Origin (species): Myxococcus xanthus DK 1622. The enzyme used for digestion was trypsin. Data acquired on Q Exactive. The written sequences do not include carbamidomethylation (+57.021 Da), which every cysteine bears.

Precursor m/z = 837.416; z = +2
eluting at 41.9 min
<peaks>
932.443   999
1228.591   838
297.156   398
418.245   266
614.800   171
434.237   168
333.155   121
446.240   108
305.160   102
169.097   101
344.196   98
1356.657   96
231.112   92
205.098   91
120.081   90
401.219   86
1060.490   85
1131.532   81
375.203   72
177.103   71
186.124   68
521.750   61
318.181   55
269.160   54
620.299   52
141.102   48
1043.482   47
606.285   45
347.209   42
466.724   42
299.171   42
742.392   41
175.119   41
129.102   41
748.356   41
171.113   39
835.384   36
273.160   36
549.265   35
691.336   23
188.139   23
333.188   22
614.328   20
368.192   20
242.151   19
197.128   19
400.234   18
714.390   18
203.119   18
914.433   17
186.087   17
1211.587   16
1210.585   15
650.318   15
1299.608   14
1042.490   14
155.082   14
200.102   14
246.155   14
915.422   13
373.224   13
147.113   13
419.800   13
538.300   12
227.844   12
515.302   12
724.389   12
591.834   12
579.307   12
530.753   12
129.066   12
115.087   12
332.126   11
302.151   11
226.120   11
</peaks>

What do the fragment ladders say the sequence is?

The neutral mass of the precursor (m/z 837.416, 2+) is 1672.817 Da.

Stepping through the y ions from the C-terminus, beginning from water plus a proton (19.018):
y1 175.119: +156.101 = R
y2 246.155: +71.036 = A
y3 333.188: +87.033 = S
y4 434.237: +101.049 = T
y5 549.265: +115.028 = D
y6 620.299: +71.034 = A
y7 691.336: +71.037 = A
y8 748.356: +57.020 = G
y9 835.384: +87.028 = S
y10 932.443: +97.059 = P
y11 1060.490: +128.047 = Q
y12 1131.532: +71.042 = A
y13 1228.591: +97.059 = P
y? 1356.657: +128.066 = perhaps Q, or A + G (order unknown)
Whole peptide (MH+) minus the last y ion: 317.17 = a gap that this step does not resolve

The b series goes from the N-terminus, and its starting value is a proton (1.007):
b2 205.098: +204.091 = perhaps F + G (order unknown)
b3 318.181: +113.083 = L/I
b4 375.203: +57.022 = G
b5 446.240: +71.037 = A
b7 614.328: +168.088 = perhaps A + P (order unknown)
b8 742.392: +128.064 = Q

Partial sequence: (204.091 Da)LGAPAQPSGAADTSAR. Read L as L or I.

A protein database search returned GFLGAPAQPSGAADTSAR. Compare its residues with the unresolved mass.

GF weighs 204.090, for the gap of 204.091.
Whole peptide: calculated 1672.817 Da, measured 1672.817.

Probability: 99%
What each peak is: 120.081 is Imm-F, 129.066 is GA internal, 141.102 is AP-28 internal, 169.097 is AP internal, 171.113 is LG internal, 175.119 is y_1, 177.103 is a_2, 200.102 is AQ internal, 205.098 is b_2, 226.120 is QP internal, 242.151 is LGA internal, 246.155 is y_2, 297.156 is PAQ internal, 318.181 is b_3, 333.188 is y_3, 347.209 is a_4, 368.192 is APAQ internal, 375.203 is b_4, 418.245 is a_5, 434.237 is y_4, 446.240 is b_5, 466.724 is y_10^2, 521.750 is y_11-18^2, 530.753 is y_11^2, 549.265 is y_5, 606.285 is y_13-17^2, 614.328 is b_7, 614.800 is y_13^2, 620.299 is y_6, 650.318 is y_14^2, 691.336 is y_7, 714.390 is a_8, 742.392 is b_8, 748.356 is y_8, 835.384 is y_9, 914.433 is y_10-18, 915.422 is y_10-17, 932.443 is y_10, 1042.490 is y_11-18, 1043.482 is y_11-17, 1060.490 is y_11, 1131.532 is y_12, 1210.585 is y_13-18, 1211.587 is y_13-18+i, 1228.591 is y_13, 1356.657 is y_15